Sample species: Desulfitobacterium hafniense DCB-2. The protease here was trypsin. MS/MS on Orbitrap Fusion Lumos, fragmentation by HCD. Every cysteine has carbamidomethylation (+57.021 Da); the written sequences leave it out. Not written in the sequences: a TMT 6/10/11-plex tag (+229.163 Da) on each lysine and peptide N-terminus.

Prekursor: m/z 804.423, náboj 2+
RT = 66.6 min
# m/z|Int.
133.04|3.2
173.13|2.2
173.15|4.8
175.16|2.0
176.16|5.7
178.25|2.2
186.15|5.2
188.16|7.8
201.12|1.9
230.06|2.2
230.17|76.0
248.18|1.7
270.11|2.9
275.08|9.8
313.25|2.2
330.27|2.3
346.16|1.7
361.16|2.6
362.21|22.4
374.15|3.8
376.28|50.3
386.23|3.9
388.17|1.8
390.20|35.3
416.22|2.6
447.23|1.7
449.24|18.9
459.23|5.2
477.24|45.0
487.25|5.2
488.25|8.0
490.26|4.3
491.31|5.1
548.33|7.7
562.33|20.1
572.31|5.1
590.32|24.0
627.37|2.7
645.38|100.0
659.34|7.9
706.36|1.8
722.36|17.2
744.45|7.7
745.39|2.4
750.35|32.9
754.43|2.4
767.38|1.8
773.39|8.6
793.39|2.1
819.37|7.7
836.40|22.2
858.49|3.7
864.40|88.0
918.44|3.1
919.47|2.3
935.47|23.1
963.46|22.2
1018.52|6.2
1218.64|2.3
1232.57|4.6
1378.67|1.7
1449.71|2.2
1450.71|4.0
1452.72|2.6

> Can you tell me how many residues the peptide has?
10 amino acid residues.

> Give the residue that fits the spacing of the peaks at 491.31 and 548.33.
Here the gap is 57.02, a match for glycine (G) with its residue mass of 57.02.

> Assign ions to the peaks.
* 376.28 = y(1) +K
* 491.31 = y(2) +D
* 548.33 = y(3) +G
* 645.38 = y(4) +P
* 744.45 = y(5) +V
* 858.49 = y(6) +N
* 1018.52 = y(7) +C
* 1218.64 = y(9) +SI
* 390.20 = b(1) +C
* 477.24 = b(2) +S
* 590.32 = b(3) +I
* 750.35 = b(4) +C
* 864.40 = b(5) +N
* 963.46 = b(6) +V
* 1232.57 = b(9) +PGD
* 627.37 = y(4)-18
* 459.23 = b(2)-18
* 572.31 = b(3)-18
* 362.21 = a(1)
* 449.24 = a(2)
* 562.33 = a(3)
* 722.36 = a(4)
* 836.40 = a(5)
* 935.47 = a(6)
* 173.13 = int. SI-28
* 201.12 = int. SI
* 270.11 = int. PGD
* 275.08 = int. CN
* 361.16 = int. SIC
* 374.15 = int. CNV
* 388.17 = int. ICN
* 133.04 = Imm-C(cam)
* 230.17 = whole tag

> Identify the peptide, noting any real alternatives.
CSICNVPGDK
How sure: 0.99

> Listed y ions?
y1, y2, y3, y4, y5, y6, y7 and y9.

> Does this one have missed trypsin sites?
None.

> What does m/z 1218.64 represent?
m/z 1218.64 corresponds to y(9), i.e. the last 9 residues (SICNVPGDK), charge 1+.

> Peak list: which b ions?
b1, b2, b3, b4, b5, b6 and b9.